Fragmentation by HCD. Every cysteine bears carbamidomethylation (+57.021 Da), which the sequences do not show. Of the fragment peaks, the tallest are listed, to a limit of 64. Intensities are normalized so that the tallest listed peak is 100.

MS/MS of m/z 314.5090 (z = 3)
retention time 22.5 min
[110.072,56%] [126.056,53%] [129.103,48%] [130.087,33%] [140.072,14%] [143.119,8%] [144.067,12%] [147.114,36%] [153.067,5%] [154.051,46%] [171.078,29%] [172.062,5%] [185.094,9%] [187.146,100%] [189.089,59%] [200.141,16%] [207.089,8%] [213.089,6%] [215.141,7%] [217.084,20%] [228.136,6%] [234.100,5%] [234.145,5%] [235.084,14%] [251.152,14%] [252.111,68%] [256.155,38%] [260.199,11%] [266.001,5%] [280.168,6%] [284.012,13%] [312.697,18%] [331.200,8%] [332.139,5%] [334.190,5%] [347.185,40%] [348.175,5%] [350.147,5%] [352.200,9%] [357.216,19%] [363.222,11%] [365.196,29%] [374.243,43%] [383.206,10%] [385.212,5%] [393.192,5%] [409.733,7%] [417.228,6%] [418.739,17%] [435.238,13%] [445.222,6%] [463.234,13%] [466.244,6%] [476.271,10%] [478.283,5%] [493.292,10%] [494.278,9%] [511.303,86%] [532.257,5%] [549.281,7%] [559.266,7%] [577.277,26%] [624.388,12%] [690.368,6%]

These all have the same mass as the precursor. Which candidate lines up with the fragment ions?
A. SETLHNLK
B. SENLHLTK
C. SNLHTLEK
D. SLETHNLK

Option: A; peptide: SETLHNLK. A count of matched b and y ions gives 9 for A, 3 for B, 1 for C and 5 for D.

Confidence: 0.99
Ion assignments: {"110.072": "imm(H)", "129.103": "y(1)-H2O", "130.087": "y(1)-NH3", "147.114": "y(1)", "189.089": "a(2)", "217.084": "b(2)", "256.155": "y(4)²⁺", "260.199": "y(2)", "312.697": "y(5)²⁺", "334.190": "int(TLH-H2O)", "352.200": "int(TLH)", "357.216": "y(3)-NH3", "363.222": "y(6)²⁺", "365.196": "int(LHN)", "374.243": "y(3)", "418.739": "y(7)-H2O²⁺", "466.244": "int(TLHN)", "478.283": "int(LHNL)", "493.292": "y(4)-H2O", "494.278": "y(4)-NH3", "511.303": "y(4)", "624.388": "y(5)"}